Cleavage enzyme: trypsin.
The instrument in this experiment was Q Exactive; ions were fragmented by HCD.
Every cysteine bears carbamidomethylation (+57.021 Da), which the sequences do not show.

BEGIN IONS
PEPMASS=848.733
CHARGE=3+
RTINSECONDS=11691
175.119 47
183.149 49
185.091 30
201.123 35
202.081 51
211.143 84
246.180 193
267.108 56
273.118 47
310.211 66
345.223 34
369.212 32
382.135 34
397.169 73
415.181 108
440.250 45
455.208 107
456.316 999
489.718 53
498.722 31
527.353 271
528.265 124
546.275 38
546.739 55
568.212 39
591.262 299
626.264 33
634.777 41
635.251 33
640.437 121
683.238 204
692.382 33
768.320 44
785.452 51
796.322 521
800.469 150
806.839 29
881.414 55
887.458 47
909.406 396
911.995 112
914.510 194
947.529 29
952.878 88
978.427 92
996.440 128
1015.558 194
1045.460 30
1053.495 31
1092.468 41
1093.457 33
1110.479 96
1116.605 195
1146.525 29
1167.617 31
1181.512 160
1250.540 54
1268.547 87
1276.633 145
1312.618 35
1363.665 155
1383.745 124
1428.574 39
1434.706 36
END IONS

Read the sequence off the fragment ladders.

The precursor m/z of 848.733 at charge 3+ translates to a neutral mass of 2543.177 Da.

Start at 19.018 (water plus a proton) and follow the y series from the C-terminus:
y2 246.180: +227.162 = maybe K + V; order not shown
y4 456.316: +210.136 = maybe L/I + P; order not shown
y5 527.353: +71.037 = A
y6 640.437: +113.084 = L/I
y7 800.469: +160.032 = C(+57.02)
y8 914.510: +114.041 = N
y9 1015.558: +101.048 = T
y10 1116.605: +101.047 = T
y11 1276.633: +160.028 = C(+57.02)
y12 1363.665: +87.032 = S
y13 1434.706: +71.041 = A
Step from the last y ion to MH+: 1109.48 = a stretch that the mass alone does not identify

Stepping through the b ions from the N-terminus, beginning from a proton (1.007):
b2 267.108: +266.101 = maybe E + H; order not shown
b3 382.135: +115.027 = D
b4 568.212: +186.077 = W
b5 683.238: +115.026 = possibly D
b6 796.322: +113.084 = L/I
b7 909.406: +113.084 = L/I
b8 996.440: +87.034 = S
b9 1110.479: +114.039 = N
b10 1181.512: +71.033 = A
b11 1268.547: +87.035 = S
b12 1428.574: +160.027 = C(+57.02)

What the steps support is [266.101 Da]DW[115.026 Da]LLSNASCTTNCLA[210.136 Da][227.162 Da]; they leave the rest open. Any L could be I.

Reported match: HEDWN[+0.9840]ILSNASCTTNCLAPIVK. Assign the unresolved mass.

266.101: HE, 266.102 by calculation
115.026: N[+0.9840], 115.027 by calculation
210.136: PI, 210.137 by calculation
227.162: VK, 227.163 by calculation
The peptide's calculated mass is 2543.178 Da.

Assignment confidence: 99%
Ion assignments:
* 456.316 = y4
* 796.322 = b6
* 909.406 = b7
* 591.262 = b10++
* 527.353 = y5
* 683.238 = b5
* 1116.605 = y10
* 1015.558 = y9
* 914.510 = y8
* 246.180 = y2
* 1181.512 = b10
* 1363.665 = y12
* 800.469 = y7
* 1276.633 = y11
* 996.440 = b8
* 640.437 = y6
* 455.208 = b7++
* 1110.479 = b9
* 978.427 = b8-H2O
* 952.878 = b16++
* 1268.547 = b11
* 211.143 = PI internal
* 310.211 = PIV internal
* 267.108 = b2
* 546.739 = b9-H2O++
* 881.414 = a7
* 1250.540 = b11-H2O
* 489.718 = b8-H2O++
* 202.081 = SN internal
* 183.149 = PI-CO internal
* 273.118 = SNA internal
* 634.777 = b11++
* 1092.468 = b9-H2O
* 568.212 = b4
* 1428.574 = b12
* 1434.706 = y13
* 201.123 = LS internal
* 382.135 = b3
* 626.264 = b11-NH3++
* 1093.457 = b19++
* 498.722 = b8++
* 806.839 = b14-H2O++